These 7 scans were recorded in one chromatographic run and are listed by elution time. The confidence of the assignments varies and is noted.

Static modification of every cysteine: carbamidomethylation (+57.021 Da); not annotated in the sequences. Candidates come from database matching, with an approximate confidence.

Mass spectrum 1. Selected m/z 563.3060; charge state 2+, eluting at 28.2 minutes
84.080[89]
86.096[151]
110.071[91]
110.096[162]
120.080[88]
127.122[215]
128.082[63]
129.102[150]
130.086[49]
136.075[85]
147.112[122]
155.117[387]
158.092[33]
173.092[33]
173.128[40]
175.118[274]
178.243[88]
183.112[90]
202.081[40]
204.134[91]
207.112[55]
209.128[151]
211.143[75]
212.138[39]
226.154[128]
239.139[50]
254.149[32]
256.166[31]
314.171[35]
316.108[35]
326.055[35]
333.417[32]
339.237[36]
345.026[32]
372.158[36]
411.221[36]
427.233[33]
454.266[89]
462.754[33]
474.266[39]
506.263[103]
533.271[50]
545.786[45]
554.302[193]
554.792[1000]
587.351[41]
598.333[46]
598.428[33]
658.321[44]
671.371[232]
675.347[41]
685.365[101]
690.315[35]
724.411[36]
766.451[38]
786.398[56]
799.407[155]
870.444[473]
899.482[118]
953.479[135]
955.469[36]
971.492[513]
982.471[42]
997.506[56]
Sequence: [+26.0157]-KTANSFYLR
Posterior probability: 0.90
Matched intensity: 60%; Observed mass: 1124.597 Da; Stretches of unproven order: Y7-L8
Peak labels:
y1+	175.12
y4+	598.33
y5+	685.37
y6+	799.41
y7+	870.44
y8+	971.49
b1+	155.12
b2+	256.17
b6+	675.35
y1-NH3+	158.09
y8-H2O+	953.48
b2-NH3+	239.14
b6-NH3+	658.32
a1+	127.12
precursor-H2O++	554.30
precursor-NH3++	554.79
internal-TA	173.09
internal-NS	202.08
K-NH3 immonium	84.08
L/I immonium	86.10
F immonium	120.08
Y immonium	136.08

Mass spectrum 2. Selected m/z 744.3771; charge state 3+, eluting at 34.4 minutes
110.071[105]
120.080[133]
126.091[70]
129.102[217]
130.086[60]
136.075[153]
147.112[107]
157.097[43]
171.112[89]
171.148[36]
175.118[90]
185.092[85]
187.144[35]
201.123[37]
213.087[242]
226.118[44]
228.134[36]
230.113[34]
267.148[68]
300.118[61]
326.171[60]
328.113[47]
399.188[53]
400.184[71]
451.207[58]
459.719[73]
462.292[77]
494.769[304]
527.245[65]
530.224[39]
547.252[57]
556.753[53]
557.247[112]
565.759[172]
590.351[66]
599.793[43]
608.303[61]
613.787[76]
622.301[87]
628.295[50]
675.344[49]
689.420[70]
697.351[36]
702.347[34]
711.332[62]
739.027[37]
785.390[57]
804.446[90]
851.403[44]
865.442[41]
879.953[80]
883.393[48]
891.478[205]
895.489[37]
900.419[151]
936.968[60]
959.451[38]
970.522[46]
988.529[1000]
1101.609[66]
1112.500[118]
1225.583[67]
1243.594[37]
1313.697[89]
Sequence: [+42.0106]-KNDFKQDPDIPSDVQTTLK
Posterior probability: 0.85
Matched intensity: 80%; Observed mass: 2230.109 Da; Stretches of unproven order: N2-D3, Q6-D7, P8-D9, T16-L18
Peak labels:
y1+	147.11
y4+	462.29
y5+	590.35
y6+	689.42
y7+	804.45
y8+	891.48
y9+	988.53
y9++	494.77
y10+	1101.61
y12+	1313.70
b1+	171.11
b3+	400.18
b4+	547.25
b5+	675.34
b7++	459.72
b9++	565.76
b10+	1243.59
b10++	622.30
y1-H2O+	129.10
y1-NH3+	130.09
y9-H2O+	970.52
b2-H2O+	267.15
b4-NH3+	530.22
b6-H2O+	785.39
b7-H2O+	900.42
b7-NH3++	451.21
b9-H2O+	1112.50
b9-H2O++	556.75
b9-NH3++	557.25
b10-H2O+	1225.58
b10-NH3++	613.79
internal-PS-CO	157.10
internal-PS	185.09
internal-DP	213.09
internal-VQ	228.13
internal-QT	230.11
internal-PSD	300.12
internal-PDI	326.17
internal-DPD	328.11
internal-PSDV	399.19
internal-PSDVQ	527.25
internal-PSDVQT	628.30
F immonium	120.08

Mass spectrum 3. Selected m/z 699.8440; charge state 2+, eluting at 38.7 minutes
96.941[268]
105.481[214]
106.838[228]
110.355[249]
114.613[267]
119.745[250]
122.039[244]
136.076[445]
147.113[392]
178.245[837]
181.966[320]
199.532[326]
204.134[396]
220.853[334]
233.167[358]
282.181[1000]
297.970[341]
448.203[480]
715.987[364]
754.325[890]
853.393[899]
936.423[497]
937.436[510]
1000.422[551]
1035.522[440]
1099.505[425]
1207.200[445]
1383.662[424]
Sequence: LSVVM[+15.9949]VYE[+14.0157]EDGK
Posterior probability: 0.85
Matched intensity: 44%; Observed mass: 1397.673 Da; Stretches of unproven order: L1-V3, Y7-E8, E9-D10
Peak labels:
y1+	147.11
y2+	204.13
y4+	448.20
y6+	754.33
y7+	853.39
y8+	1000.42
y9+	1099.51
b3-H2O+	282.18
Y immonium	136.08

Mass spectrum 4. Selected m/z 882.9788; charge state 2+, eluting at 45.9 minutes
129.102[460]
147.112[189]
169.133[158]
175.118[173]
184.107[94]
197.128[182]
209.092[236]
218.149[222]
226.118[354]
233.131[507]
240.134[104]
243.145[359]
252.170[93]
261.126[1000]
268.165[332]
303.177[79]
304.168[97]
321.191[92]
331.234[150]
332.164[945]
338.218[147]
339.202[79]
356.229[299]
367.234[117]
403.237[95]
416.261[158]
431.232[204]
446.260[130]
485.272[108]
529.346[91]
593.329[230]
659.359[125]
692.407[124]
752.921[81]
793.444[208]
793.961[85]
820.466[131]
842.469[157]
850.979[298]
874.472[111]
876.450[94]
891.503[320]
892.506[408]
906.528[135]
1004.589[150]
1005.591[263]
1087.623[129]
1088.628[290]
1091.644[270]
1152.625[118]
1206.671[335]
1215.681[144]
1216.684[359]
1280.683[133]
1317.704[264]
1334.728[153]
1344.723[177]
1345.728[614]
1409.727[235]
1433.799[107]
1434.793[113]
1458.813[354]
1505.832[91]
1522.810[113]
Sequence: M[+15.9949]LAVQN[+0.9840]GKLSIFDIAK
Posterior probability: 0.99
Matched intensity: 50%; Observed mass: 1763.943 Da; Stretches of unproven order: M1-L2, G7-K8, S10-I11
Peak labels:
y1+	147.11
y2+	218.15
y3+	331.23
y4+	446.26
y5+	593.33
y7+	793.44
y8+	906.53
y10+	1091.64
y11+	1206.67
y12+	1334.73
y13+	1433.80
y14++	752.92
b2+	261.13
b3+	332.16
b4+	431.23
y1-H2O+	129.10
y12-NH3+	1317.70
y12-NH3++	659.36
b2-CH4SO+	197.13
b3-CH4SO+	268.17
b4-CH4SO+	367.23
a2+	233.13
a3+	304.17
a4+	403.24
precursor-CH4SO++	850.98
precursor-NH3++	874.47
y13+ iso1	1434.79

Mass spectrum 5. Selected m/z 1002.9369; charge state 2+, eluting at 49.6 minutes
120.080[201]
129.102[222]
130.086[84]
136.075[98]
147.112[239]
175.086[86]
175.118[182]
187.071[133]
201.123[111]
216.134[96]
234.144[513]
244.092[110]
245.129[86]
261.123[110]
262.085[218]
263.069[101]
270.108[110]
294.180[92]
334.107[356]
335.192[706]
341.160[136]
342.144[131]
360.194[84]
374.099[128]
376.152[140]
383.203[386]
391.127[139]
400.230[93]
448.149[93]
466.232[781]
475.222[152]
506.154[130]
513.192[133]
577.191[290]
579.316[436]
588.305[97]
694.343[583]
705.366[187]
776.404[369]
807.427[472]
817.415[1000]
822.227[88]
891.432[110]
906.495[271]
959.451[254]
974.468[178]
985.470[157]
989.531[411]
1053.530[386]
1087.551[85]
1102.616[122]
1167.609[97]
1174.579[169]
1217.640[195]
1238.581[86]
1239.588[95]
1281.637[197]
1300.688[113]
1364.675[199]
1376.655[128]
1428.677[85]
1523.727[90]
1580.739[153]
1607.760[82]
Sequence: DAMNEM[+31.9898]DIM[+15.9949]VLDIMTSK
Posterior probability: 0.70
Next best: DAM[+31.9898]NEMDIM[+15.9949]VLDIMTSK (0.15)
Observed mass: 2003.859 Da
Peak labels under the best match:
y1+	147.11
y2+	234.14
y3+	335.19
y4+	466.23
y5+	579.32
y6+	694.34
y7+	807.43
y8+	906.50
y9+	1053.53
y11+	1281.64
b2+	187.07
y1-H2O+	129.10
y1-NH3+	130.09
y2-H2O+	216.13
y9-CH4SO+	989.53
y10-CH4SO+	1102.62
y11-CH4SO+	1217.64
b7-NH3+	822.23
internal-IM[+15.9949]V	360.19
internal-DIM[+15.9949]	376.15
internal-DIM[+15.9949]V	475.22

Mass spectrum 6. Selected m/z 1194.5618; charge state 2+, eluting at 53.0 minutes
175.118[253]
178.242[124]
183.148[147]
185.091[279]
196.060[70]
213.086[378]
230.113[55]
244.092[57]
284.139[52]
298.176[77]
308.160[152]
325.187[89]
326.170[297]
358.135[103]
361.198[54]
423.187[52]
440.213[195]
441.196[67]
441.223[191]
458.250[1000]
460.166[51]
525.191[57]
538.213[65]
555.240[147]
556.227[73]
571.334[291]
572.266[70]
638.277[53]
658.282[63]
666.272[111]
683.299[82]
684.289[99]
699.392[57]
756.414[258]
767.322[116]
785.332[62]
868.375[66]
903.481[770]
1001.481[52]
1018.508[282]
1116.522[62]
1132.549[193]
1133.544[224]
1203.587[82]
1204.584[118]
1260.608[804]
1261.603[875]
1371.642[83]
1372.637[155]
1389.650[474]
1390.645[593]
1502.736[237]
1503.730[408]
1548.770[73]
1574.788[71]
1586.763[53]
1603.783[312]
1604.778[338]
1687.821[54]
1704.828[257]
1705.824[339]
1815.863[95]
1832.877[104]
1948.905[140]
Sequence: DPINDQ[+0.9840]TTLEGANDFGQLPWR
Posterior probability: 0.85
Next best: DPIN[+0.9840]DQTTLEGANDFGQLPWR (0.10)
Matched intensity: 89%; Observed mass: 2387.109 Da; Stretches of unproven order: D1-P2
Peak labels under the best match:
y1+	175.12
y2+	361.20
y3+	458.25
y4+	571.33
y5+	699.39
y6+	756.41
y7+	903.48
y8+	1018.51
y9+	1132.55
y10+	1203.59
y11+	1260.61
y12+	1389.65
y13+	1502.74
y14+	1603.78
y15+	1704.83
y17+	1948.91
b2+	213.09
b3+	326.17
b4+	440.21
b5+	555.24
b6+	684.29
b7+	785.33
y3-NH3+	441.22
y8-NH3+	1001.48
y12-H2O+	1371.64
y12-NH3+	1372.64
y14-NH3+	1586.76
y16-H2O+	1815.86
b3-H2O+	308.16
b4-NH3+	423.19
b5-NH3+	538.21
b6-H2O+	666.27
b7-H2O+	767.32
a2+	185.09
a3+	298.18
internal-PW	284.14
internal-PIN	325.19
internal-GAND	358.14
internal-NDQ[+0.9840]T	460.17
y9+ iso1	1133.54
y10+ iso1	1204.58
y11+ iso1	1261.60
y12+ iso1	1390.65
y13+ iso1	1503.73
y14+ iso1	1604.78
y15+ iso1	1705.82

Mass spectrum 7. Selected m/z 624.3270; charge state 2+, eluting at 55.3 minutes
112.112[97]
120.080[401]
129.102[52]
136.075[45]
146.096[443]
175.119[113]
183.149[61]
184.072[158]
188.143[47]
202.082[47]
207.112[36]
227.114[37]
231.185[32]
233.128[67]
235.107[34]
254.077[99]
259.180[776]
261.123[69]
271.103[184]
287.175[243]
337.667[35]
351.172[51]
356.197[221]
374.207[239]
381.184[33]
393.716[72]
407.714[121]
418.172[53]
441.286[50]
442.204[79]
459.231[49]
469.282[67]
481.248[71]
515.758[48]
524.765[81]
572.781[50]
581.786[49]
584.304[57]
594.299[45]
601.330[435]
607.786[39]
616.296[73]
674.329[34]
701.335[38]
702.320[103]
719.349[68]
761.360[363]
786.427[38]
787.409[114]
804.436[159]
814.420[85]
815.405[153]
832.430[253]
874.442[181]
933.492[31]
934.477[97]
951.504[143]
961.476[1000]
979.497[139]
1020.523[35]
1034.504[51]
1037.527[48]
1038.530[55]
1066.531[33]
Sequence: [+26.0157]-IFSLCPSLER
Posterior probability: 0.85
Matched intensity: 52%; Observed mass: 1246.639 Da; Stretches of unproven order: I1-F2, P6-E9
Peak labels:
y1+	175.12
y5+	601.33
y6+	761.36
y6++	381.18
y7+	874.44
y8+	961.48
b2+	287.18
b3+	374.21
y5-NH3+	584.30
b3-H2O+	356.20
b4-H2O+	469.28
a1+	112.11
a2+	259.18
internal-FS-CO	207.11
internal-FS	235.11
F immonium	120.08

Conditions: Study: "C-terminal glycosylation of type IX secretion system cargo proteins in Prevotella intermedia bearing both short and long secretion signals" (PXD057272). In terms of species, the sample is from Prevotella intermedia ATCC 25611 = DSM 20706. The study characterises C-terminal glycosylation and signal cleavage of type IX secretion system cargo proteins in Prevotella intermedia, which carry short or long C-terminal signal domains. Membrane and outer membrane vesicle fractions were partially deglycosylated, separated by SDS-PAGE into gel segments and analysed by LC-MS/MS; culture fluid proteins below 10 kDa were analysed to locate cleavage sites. Sample conditions: strain: ATCC 25611; medium: brain-heart infusion and tryptic soy broth with hemin, vitamin K and cysteine; time: 24 h growth. Digestion protease: trypsin. Spectra from Orbitrap Fusion Lumos.